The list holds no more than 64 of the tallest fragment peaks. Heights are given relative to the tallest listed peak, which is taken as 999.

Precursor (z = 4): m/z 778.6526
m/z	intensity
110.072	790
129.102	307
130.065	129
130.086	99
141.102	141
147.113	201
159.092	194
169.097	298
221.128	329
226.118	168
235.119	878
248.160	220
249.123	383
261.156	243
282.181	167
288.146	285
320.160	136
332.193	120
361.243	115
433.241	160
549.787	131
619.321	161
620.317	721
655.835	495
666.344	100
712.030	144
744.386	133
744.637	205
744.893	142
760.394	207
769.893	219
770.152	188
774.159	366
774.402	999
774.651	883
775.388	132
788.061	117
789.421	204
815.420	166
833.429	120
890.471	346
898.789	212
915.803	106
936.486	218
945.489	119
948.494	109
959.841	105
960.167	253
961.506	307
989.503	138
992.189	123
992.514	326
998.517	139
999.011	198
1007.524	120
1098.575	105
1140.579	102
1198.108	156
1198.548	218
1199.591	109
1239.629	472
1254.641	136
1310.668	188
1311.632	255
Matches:
* HPAIWIDTGIHSREWITHATGIWTANK - 90%
Elemental formula: C143H211N41O38; Precursor error: -0.8 ppm; Explained intensity: 63%
Marked peaks: 774.402 = p-NH3++++, 774.651 = p-NH3++++ isotope, 235.119 = b2, 110.072 = imm. H, 655.835 = b12-H2O++, 774.159 = p-H2O++++, 890.471 = y8, 961.506 = y9, 129.102 = y1-H2O, 169.097 = internal PA, 288.146 = b3-H2O, 960.167 = y25+++ isotope, 261.156 = y2, 760.394 = y20+++, 744.637 = y26++++ isotope, 789.421 = y7, 147.113 = y1, 999.011 = b17-NH3++, 159.092 = imm. W, 1310.668 = b12-H2O, 282.181 = internal PAI, 815.420 = b7-H2O, 619.321 = y5, 433.241 = y4, 744.893 = y26++++ 2nd isotope, 141.102 = internal PA-CO, 998.517 = b17-H2O++, 744.386 = y26++++, 549.787 = y10++, 992.189 = y26+++, 833.429 = b7, 1007.524 = b17++, 332.193 = y3, 1098.575 = y10, 959.841 = y25+++, 130.086 = y1-NH3

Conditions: The sample was prepared from Homo sapiens. Proteins were subjected to digestion with trypsin. The fragmentation method was HCD.